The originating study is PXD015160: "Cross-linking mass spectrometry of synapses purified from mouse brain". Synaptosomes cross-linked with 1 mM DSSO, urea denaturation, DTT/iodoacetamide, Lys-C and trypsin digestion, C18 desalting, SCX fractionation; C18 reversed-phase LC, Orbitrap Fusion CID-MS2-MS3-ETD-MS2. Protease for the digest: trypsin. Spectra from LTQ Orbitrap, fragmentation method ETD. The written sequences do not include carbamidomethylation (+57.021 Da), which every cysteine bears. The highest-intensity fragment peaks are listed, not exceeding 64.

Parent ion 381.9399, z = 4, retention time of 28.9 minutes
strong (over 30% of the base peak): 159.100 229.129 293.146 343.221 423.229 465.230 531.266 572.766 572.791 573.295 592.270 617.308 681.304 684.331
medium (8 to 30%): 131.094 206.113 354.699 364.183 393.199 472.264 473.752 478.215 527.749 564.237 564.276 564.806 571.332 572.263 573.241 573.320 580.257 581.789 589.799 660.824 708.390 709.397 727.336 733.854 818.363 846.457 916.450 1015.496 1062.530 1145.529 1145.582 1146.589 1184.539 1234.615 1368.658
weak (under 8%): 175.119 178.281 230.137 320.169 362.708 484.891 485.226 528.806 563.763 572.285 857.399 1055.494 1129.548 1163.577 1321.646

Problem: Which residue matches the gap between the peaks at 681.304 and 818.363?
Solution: The difference is 137.059, which corresponds to histidine (H), residue mass 137.059.

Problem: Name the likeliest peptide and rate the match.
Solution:
1) STSATDTHHVELAR	99%

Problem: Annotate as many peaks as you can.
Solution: z1 159.10; y1 175.12; c2 206.11; z2 230.14; c3 293.15; z3 343.22; z6²⁺ 354.70; c4 364.18; z7²⁺ 423.23; c5 465.23; z4 472.26; z8²⁺ 473.75; c9²⁺ 478.22; c10²⁺ 527.75; z9²⁺ 531.27; z5 571.33; c6 580.26; z10²⁺ 581.79; c11²⁺ 592.27; z11²⁺ 617.31; z12²⁺ 660.82; c7 681.30; c13²⁺ 684.33; z6 708.39; z6+H 709.40; c8 818.36; z7+H 846.46; z9+H 1062.53; z10+H 1163.58; z11+H 1234.62; z12+H 1321.65

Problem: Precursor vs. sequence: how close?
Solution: With a calculated m/z of 381.9405, the error comes to -1.5 ppm.